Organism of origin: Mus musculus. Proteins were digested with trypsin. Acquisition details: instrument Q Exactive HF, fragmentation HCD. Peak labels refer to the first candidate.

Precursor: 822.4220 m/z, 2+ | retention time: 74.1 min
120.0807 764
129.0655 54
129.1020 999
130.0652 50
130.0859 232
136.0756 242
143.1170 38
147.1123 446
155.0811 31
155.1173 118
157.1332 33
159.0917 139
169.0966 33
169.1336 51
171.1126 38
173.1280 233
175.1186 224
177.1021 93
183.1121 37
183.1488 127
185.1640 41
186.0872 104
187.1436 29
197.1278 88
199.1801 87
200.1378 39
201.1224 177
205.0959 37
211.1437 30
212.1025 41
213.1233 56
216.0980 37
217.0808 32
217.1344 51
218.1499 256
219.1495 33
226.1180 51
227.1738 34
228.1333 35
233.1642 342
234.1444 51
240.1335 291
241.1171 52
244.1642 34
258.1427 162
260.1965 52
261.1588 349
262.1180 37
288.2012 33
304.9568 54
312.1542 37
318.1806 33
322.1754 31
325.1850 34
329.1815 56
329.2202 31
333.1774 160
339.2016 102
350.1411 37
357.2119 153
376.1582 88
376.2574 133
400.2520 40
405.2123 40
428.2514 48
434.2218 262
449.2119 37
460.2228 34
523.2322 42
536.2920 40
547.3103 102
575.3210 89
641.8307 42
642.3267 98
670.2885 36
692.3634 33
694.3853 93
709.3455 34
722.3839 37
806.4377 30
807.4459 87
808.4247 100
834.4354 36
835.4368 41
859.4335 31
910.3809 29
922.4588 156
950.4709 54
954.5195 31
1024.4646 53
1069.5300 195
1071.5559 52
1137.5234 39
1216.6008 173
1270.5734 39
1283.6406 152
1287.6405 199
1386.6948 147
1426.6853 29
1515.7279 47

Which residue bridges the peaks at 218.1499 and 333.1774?
The interval measures 115.0275 and matches aspartate (D), residue mass 115.0269.

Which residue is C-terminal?
Lysine, i.e. K.

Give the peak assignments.
y1+ +K	147.1123
y2+ +A	218.1499
y3+ +D	333.1774
y4+ +T	434.2218
y5+ +L	547.3103
y6+ +F	694.3853
y7+ +N	808.4247
y8+ +N	922.4588
y9+ +F	1069.5300
y10+ +F	1216.6008
y11+ +A	1287.6405
y12+ +V	1386.6948
y13+ +E	1515.7279
b2+ +KE	258.1427
b3+ +V	357.2119
b4+ +A	428.2514
b5+ +F	575.3210
b6+ +F	722.3839
b8+ +NN	950.4709
b12+	1426.6853
y1-H2O+	129.1020
y1-NH3+	130.0859
y2-H2O+	200.1378
y2-NH3+	201.1224
b2-H2O+	240.1335
b2-NH3+	241.1171
b3-H2O+	339.2016
a3+	329.2202
a4+	400.2520
internal VA-CO	143.1170
internal VA	171.1126
internal TD	217.0808
internal FL-CO	233.1642
internal FL	261.1588
internal FN	262.1180
internal VAF	318.1806
internal FNN	376.1582
internal FFNN	523.2322
immonium F	120.0807

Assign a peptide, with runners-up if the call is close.
KEVAFFNNFLTDAK
Probability: 99%

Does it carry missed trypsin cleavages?
n = 1; after K1.

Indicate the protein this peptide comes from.
Serrate RNA effector molecule homolog (Srrt, Q99MR6), residues 744 to 757.

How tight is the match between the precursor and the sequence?
Error -3.7 ppm vs. calculated m/z 822.4250.